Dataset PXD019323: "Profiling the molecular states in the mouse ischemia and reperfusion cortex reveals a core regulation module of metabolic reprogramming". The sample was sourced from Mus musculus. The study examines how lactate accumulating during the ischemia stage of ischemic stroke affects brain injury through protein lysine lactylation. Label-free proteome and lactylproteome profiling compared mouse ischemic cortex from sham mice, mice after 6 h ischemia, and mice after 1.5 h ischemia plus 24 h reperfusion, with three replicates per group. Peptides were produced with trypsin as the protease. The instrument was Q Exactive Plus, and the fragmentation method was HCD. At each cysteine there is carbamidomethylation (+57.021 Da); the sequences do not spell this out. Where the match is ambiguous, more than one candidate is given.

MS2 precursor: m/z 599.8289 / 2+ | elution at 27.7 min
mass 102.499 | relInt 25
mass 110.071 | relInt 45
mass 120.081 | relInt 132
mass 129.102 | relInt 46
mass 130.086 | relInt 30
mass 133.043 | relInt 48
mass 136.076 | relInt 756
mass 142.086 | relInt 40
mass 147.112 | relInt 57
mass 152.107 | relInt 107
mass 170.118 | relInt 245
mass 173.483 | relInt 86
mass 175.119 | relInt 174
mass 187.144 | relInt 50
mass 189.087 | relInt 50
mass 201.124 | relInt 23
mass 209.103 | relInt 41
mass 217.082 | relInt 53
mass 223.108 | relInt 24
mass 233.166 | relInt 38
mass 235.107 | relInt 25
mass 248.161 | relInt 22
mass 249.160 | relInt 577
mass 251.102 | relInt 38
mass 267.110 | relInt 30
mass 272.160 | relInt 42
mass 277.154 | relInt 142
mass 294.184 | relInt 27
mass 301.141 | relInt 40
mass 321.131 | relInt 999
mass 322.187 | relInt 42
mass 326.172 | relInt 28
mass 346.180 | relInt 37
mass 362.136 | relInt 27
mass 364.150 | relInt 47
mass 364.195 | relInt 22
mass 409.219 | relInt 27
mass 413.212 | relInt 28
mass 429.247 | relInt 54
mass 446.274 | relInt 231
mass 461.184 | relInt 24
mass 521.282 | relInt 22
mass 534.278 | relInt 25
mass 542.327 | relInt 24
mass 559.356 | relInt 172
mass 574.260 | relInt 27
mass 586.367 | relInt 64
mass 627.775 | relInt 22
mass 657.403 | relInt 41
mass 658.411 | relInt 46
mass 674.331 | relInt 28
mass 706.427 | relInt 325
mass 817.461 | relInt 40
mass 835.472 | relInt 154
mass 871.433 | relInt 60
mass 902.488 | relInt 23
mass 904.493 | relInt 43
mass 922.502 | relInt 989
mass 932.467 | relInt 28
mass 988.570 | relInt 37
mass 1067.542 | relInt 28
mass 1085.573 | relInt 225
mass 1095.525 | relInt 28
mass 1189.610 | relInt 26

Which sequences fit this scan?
{"LYSEFLGK(hib)R": 0.90}

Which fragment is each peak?
y1: 175.119
y3: 446.274
y4: 559.356
y5: 706.427
y6: 835.472
y7: 922.502
y8: 1085.573
b2: 277.154
y3-NH3: 429.247
y4-NH3: 542.327
y6-H2O: 817.461
y7-H2O: 904.493
y8-H2O: 1067.542
y8-H2O(2+): 534.278
b3-H2O: 346.180
a2: 249.160
int(SE-CO): 189.087
int(SE): 217.082
int(YS-CO): 223.108
int(YS): 251.102
int(GK(hib)): 272.160
int(SEF): 364.150
imm. F: 120.081
imm. Y: 136.076

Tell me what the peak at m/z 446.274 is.
Assignment for m/z 446.274: y3, i.e. the last 3 residues (GKR), charge 1+.

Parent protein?
Glutathione S-transferase Mu 3 (Gstm3, P19639), residues 137 to 145; the same sequence is also encoded elsewhere (other genes: 2).

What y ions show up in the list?
y1, y3, y4, y5, y6, y7 and y8.